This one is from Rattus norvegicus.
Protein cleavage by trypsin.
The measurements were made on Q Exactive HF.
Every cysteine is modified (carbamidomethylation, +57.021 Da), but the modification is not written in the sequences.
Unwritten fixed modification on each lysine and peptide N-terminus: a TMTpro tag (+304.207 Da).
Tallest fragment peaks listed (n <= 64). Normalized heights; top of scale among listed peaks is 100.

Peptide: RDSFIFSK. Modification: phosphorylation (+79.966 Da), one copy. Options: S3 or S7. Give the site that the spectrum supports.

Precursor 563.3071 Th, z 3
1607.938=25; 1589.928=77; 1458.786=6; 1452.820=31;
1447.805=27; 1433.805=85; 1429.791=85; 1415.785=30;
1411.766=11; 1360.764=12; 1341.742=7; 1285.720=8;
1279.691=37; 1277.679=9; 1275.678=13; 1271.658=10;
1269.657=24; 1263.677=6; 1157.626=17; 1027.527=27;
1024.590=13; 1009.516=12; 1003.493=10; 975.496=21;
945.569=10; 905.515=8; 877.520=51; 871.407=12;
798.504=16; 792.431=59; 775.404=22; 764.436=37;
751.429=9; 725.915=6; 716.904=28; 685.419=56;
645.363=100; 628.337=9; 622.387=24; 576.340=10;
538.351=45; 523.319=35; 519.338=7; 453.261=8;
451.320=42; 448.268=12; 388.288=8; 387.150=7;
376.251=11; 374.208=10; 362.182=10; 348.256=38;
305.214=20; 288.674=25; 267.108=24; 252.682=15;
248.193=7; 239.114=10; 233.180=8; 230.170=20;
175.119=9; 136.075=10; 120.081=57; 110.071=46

Looking at y2 at 538.351, y3 at 685.419 and y4 at 798.504, the match is with S3, not with S7. S3 is the modified position, so the peptide reads RDS[Phospho]FIFSK.

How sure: 0.99
Fragment assignments:
* 120.081 = Imm-F
* 288.674 = b2(2+)
* 305.214 = tag ion
* 451.320 = y1
* 453.261 = b5-H3PO4(2+)
* 538.351 = y2
* 576.340 = b2
* 645.363 = b3-H3PO4
* 685.419 = y3
* 792.431 = b4-H3PO4
* 798.504 = y4
* 905.515 = b5-H3PO4
* 945.569 = y5
* 975.496 = a5
* 1003.493 = b5